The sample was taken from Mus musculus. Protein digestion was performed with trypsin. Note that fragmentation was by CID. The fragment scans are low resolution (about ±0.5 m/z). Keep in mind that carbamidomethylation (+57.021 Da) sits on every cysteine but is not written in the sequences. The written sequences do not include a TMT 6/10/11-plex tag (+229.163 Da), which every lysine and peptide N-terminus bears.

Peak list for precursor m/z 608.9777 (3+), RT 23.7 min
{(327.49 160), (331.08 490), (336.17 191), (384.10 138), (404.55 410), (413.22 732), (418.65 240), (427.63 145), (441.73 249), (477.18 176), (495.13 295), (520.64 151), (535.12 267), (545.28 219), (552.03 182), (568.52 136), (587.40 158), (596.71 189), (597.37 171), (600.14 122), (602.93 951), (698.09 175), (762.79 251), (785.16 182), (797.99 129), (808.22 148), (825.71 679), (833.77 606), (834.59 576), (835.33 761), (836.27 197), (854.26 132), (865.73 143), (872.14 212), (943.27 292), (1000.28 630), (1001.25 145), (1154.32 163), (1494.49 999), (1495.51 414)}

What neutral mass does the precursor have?
With 1.00728 as the proton mass, (m/z − 1.00728) × 3 = 1823.911 Da.

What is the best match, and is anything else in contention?
AAYYSSAGPGPGADRR [0.99]

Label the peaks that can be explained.
331.08 is y(2), 336.17 is y(6)^2+, 413.22 is y(8)^2+, 441.73 is y(9)^2+, 477.18 is y(10)^2+, 520.64 is y(11)^2+, 535.12 is b(3), 568.52 is b(10)-H2O^2+, 602.93 is prec-H2O^3+, 698.09 is b(4), 762.79 is y(15)^2+, 785.16 is b(5), 808.22 is y(8)-NH3, 825.71 is b(15)^2+, 854.26 is b(6)-H2O, 872.14 is b(6), 943.27 is b(7), 1000.28 is b(8), 1001.25 is b(8) isotope, 1154.32 is b(10), 1494.49 is b(14), 1495.51 is b(14) isotope

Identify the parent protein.
Probable phospholipid-transporting ATPase IIB (Atp9b, P98195), residues 22 to 37.

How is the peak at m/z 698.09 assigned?
What appears at m/z 698.09 is b(4), namely the first 4 residues (AAYY), charge 1+.

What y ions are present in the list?
y2, y6, y8, y9, y10, y11 and y15.